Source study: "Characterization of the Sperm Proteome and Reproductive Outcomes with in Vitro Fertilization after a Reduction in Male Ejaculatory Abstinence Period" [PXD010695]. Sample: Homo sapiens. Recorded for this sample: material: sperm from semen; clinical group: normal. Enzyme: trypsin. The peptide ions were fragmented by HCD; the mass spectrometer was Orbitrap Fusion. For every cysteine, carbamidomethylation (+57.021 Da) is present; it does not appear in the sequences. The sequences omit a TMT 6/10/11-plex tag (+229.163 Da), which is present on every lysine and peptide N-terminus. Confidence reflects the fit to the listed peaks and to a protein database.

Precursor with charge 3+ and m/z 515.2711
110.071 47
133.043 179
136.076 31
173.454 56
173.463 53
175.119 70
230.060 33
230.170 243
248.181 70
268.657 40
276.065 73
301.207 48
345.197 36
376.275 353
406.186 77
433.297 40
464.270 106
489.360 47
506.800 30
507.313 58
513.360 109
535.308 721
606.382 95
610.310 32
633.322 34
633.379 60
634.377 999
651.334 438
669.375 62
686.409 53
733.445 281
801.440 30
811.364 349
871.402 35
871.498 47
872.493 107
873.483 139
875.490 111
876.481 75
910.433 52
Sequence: AYAVVCDCK
Probability correct: 99%
Molecular formula: C61[13C]8H112N14[15N]2O19S2
Theoretical neutral mass: 1542.7940 Da
Mass error: -1.6 ppm
Share of listed intensity explained: 76%
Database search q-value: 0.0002
Protein match: Serine/threonine-protein kinase MRCK beta (CDC42BPB, Q9Y5S2)
Protein positions: 1117-1125
Fragment matches: b4 = 634.38 | b3 = 535.31 | y3 = 651.33 | y1 = 376.28 | y4 = 811.36 | b5 = 733.45 | whole tag = 230.17 | imm C(cam) = 133.04 | b2 = 464.27 | a4 = 606.38 | y4 2+ = 406.19 | int CD = 276.07 | a3 = 507.31 | y5 = 910.43 | b1 = 301.21 | y2 2+ = 268.66 | y3-H2O = 633.32 | imm Y = 136.08